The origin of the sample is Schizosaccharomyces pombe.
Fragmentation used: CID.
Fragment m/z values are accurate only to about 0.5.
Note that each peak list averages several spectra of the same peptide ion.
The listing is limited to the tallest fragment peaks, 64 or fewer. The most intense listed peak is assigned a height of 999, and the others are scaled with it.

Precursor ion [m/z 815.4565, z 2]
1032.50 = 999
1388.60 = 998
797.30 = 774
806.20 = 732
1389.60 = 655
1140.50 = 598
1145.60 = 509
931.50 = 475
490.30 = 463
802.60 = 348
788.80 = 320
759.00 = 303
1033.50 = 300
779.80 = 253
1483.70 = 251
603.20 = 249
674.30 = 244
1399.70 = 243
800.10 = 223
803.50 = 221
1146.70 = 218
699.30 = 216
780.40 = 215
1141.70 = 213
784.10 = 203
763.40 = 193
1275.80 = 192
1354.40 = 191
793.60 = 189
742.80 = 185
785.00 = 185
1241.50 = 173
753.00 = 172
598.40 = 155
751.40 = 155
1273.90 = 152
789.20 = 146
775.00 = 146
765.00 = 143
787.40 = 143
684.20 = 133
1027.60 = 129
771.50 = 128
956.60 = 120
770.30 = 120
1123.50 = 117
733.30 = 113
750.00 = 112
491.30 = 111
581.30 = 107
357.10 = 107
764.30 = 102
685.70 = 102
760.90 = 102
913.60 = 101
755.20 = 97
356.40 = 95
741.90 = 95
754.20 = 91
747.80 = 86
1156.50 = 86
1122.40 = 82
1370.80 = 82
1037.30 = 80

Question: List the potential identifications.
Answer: LKNELTEQAITLEK (prob. 99%)

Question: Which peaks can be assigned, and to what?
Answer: {"490.30": "y4", "491.30": "y4 iso1", "581.30": "b5-NH3", "598.40": "b5", "603.20": "y5", "674.30": "y6", "699.30": "b6", "759.00": "y13++", "802.60": "y7", "803.50": "y7 iso1", "806.20": "prec-H2O++", "931.50": "y8", "1032.50": "y9", "1033.50": "y9 iso1", "1123.50": "b10-NH3", "1140.50": "b10", "1141.70": "b10 iso1", "1145.60": "y10", "1146.70": "y10 iso1", "1241.50": "b11", "1388.60": "y12", "1389.60": "y12 iso1", "1483.70": "b13"}

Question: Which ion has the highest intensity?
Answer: The identity of the m/z 1032.50 peak is y9: the last 9 residues (TEQAITLEK), charge 1+.

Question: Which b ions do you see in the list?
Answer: b5, b6, b10, b11 and b13.